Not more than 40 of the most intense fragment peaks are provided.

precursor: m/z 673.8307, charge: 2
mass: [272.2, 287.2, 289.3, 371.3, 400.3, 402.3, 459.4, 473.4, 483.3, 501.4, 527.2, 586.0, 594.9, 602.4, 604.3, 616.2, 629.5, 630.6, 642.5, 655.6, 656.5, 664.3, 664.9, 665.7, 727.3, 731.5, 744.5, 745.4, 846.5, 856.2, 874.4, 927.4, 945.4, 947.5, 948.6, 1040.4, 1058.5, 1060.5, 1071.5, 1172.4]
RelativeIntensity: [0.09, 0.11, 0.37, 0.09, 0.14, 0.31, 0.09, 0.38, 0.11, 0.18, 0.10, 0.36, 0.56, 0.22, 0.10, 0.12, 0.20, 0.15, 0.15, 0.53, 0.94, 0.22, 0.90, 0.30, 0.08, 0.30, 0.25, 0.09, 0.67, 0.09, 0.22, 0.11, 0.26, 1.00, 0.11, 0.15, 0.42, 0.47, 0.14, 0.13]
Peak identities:
289.3,y2 +NR
402.3,y3 +L
473.4,y4 +A
602.4,y5 +E
731.5,y6 +E
846.5,y7 +D
947.5,y8 +T
1060.5,y9 +L
594.9,y10²⁺ +Q
287.2,b3 +SAQ
400.3,b4 +L
501.4,b5 +T
616.2,b6 +D
874.4,b8 +EE
945.4,b9 +A
1058.5,b10 +L
272.2,y2-NH3
483.3,b5-H2O
727.3,b7-H2O
927.4,b9-H2O
664.9,parent-H2O²⁺
948.6,y8 isotope
Candidates, best first:
- SAQLTDEEALNR [almost certain]
Modifications: none | Molecular formula: C54H91N17O23 | Theoretical neutral mass: 1345.6474 Da | Mass error: -0.4 ppm | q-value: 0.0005 | Organism: Bacteroides thetaiotaomicron

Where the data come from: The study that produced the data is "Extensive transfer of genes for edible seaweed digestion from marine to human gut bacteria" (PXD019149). Sampled organism(s): Bacteroides thetaiotaomicron. Sample conditions: strain: 3731. Proteolytic enzyme: trypsin. Acquisition details: instrument LTQ Orbitrap Classic, fragmentation CID. Low-resolution MS/MS; allow 0.5 m/z on fragment masses.